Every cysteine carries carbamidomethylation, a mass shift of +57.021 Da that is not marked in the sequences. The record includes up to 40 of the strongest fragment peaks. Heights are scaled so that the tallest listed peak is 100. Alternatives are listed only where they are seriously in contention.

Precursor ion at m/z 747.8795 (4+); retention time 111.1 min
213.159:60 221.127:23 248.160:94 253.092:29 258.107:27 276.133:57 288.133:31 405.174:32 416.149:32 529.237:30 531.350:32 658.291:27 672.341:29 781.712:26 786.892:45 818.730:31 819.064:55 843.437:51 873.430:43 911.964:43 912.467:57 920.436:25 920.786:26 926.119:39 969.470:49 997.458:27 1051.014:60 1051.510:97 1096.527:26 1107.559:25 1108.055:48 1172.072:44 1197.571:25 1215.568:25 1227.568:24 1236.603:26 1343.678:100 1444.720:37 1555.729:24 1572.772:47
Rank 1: VLGTFQEIYDHIQTPEEERGDLAVTK (confidence 99%)
PTMs: none | Formula: C132H206N34O45 | Theoretical neutral mass: 2987.4876 Da | Backbone bonds with an ion: 13 of 25 | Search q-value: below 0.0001 | Order not fixed by the main ion series: V1-L2, G3-T4, F5-E7, P15-G20, L22-V24, T25-K26
Explained peaks: 213.159 b2; 248.160 y2; 253.092 int(DH); 258.107 int(QE); 276.133 int(FQ); 405.174 int(FQE); 529.237 int(IYDH); 531.350 y5; 672.341 y12^2+; 781.712 b20^3+; 786.892 y14^2+; 843.437 y15^2+; 873.430 y22^3+; 911.964 y16^2+; 912.467 y16^2+ isotope; 926.119 y24^3+; 969.470 y17^2+; 1051.014 y18^2+; 1051.510 y18^2+ isotope; 1107.559 y19^2+; 1108.055 y19^2+ isotope; 1172.072 b20^2+; 1343.678 y12; 1444.720 y13; 1572.772 y14

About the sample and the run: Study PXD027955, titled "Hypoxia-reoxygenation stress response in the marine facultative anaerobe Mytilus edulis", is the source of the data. Source organism: Mytilus edulis. Conditions of this sample: material: digestive gland mitochondria; extract: phosphoprotein enrichment; treatment: normoxic control. Digestion enzyme: trypsin. The instrument in this experiment was Q Exactive.